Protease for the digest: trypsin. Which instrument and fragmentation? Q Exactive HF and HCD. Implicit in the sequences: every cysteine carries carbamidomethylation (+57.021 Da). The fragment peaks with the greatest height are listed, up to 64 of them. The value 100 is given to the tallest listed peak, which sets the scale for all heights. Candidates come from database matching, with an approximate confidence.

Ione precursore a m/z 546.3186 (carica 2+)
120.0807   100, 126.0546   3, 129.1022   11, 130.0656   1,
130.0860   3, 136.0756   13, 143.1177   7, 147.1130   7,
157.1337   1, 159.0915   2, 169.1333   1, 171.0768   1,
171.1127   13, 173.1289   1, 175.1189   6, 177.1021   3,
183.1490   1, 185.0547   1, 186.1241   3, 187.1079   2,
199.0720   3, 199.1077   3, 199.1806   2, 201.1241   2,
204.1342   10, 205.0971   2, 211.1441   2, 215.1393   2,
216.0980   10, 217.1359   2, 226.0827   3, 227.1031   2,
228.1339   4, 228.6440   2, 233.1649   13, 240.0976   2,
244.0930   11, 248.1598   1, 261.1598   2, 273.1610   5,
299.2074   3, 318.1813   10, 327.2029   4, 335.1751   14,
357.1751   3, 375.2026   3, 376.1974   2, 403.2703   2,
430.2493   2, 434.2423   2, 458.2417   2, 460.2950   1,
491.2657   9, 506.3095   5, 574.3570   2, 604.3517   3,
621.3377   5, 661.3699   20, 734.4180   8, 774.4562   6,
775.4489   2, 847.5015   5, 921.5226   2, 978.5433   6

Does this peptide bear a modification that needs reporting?
Modifications to report: none.

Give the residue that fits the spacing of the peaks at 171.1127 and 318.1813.
Spacing 147.0686 -> phenylalanine (F), residue mass 147.0684.

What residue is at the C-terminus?
Lysine, K.

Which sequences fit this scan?
IGFIGIGVMGK (0.99)

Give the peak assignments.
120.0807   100 imm. F, 126.0546   3 ?, 129.1022   11 y1-H2O, 130.0656   1 ?,
130.0860   3 y1-NH3, 136.0756   13 ?, 143.1177   7 a2, 147.1130   7 y1,
157.1337   1 ?, 159.0915   2 ?, 169.1333   1 ?, 171.0768   1 ?,
171.1127   13 b2, 173.1289   1 ?, 175.1189   6 ?, 177.1021   3 internal-GF-CO,
183.1490   1 ?, 185.0547   1 ?, 186.1241   3 y2-H2O, 187.1079   2 y2-NH3,
199.0720   3 ?, 199.1077   3 ?, 199.1806   2 ?, 201.1241   2 ?,
204.1342   10 y2, 205.0971   2 internal-GF, 211.1441   2 ?, 215.1393   2 ?,
216.0980   10 ?, 217.1359   2 ?, 226.0827   3 ?, 227.1031   2 ?,
228.1339   4 internal-GIG, 228.6440   2 ?, 233.1649   13 internal-FI-CO, 240.0976   2 ?,
244.0930   11 ?, 248.1598   1 ?, 261.1598   2 internal-FI, 273.1610   5 ?,
299.2074   3 ?, 318.1813   10 b3, 327.2029   4 internal-GIGV, 335.1751   14 y3,
357.1751   3 ?, 375.2026   3 internal-GFIG, 376.1974   2 ?, 403.2703   2 ?,
430.2493   2 ?, 434.2423   2 y4, 458.2417   2 ?, 460.2950   1 ?,
491.2657   9 y5, 506.3095   5 ?, 574.3570   2 ?, 604.3517   3 y6,
621.3377   5 ?, 661.3699   20 y7, 734.4180   8 ?, 774.4562   6 y8,
775.4489   2 ?, 847.5015   5 ?, 921.5226   2 y9, 978.5433   6 y10

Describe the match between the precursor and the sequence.
The m/z should be 546.3177 in theory, so the error is +1.6 ppm.

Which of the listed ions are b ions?
b2 and b3.